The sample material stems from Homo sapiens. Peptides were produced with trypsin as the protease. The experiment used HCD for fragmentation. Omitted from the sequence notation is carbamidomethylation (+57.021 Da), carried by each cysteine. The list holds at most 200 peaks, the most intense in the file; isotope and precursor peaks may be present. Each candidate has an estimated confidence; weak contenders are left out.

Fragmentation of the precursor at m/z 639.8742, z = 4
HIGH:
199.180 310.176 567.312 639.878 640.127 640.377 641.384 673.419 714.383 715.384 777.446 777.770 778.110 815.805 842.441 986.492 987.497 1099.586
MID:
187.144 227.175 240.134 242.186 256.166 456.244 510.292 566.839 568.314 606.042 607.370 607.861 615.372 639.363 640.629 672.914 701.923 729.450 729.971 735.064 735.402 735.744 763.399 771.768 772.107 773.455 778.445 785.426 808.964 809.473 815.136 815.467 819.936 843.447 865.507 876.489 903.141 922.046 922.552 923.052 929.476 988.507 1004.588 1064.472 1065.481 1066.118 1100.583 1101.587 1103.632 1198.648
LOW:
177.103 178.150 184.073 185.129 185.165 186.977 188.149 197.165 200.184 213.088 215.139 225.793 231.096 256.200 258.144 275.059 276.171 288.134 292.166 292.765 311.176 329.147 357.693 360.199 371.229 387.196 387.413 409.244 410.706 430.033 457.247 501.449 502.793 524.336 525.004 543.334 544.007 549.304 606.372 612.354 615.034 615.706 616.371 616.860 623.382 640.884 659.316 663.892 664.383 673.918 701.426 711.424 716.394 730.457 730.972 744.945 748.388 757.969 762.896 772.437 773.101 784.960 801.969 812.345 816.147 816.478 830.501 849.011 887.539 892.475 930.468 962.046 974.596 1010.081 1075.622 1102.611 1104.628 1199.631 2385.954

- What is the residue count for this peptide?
  23 residues long.

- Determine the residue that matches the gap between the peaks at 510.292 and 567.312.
  It works out to 57.020, which fits glycine (G) (residue mass 57.021).

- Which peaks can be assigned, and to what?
  310.176 y2 +YK
409.244 y3 +V
510.292 y4 +T
567.312 y5 +G
714.383 y6 +F
357.693 y6^2
785.426 y7 +A
842.441 y8 +G
929.476 y9 +S
986.492 y10 +G
1099.586 y11 +L
1198.648 y12 +V
777.446 y21^3
815.136 y22^3 +L
227.175 b2 +IL
729.450 b12^2
524.336 b13^3 +L
543.334 b14^3 +G
922.046 b17^2 +SGA
615.034 b17^3
292.166 y2-18
549.304 y5-18
607.370 b10-17^2
849.011 b15-18^2
1066.118 b20-17^2
199.180 a2
639.878 precursor^4
213.088 internal-ET-18
231.096 internal-ET
240.134 internal-KE-18
242.186 internal-LK
258.144 internal-KE
276.171 internal-FK
371.229 internal-LKE
200.184 a2 M+1
311.176 y2 M+1
568.314 y5 M+1
615.372 b17^3 M+1
615.706 b17^3 M+2
640.127 precursor^4 M+1
640.377 precursor^4 M+2
640.629 precursor^4 M+3
715.384 y6 M+1
716.394 y6 M+2
815.467 y22^3 M+1
815.805 y22^3 M+2
843.447 y8 M+1
922.552 b17^2 M+1
923.052 b17^2 M+2
987.497 y10 M+1
988.507 y10 M+2
1100.583 y11 M+1
1101.587 y11 M+2

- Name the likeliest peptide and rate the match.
  ILKETEFKKIKVLGSGAFGTVYK
Conf.: very high

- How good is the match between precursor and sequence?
  The computed m/z is 639.8755; the error is therefore -2.0 ppm.

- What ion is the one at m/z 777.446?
  m/z 777.446 = y21^3; the last 21 residues (KETEFKKIKVLGSGAFGTVYK), charge 3+.

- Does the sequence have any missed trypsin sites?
  The missed-cleavage count is 4, with no cut after K3, K8, K9 and K11.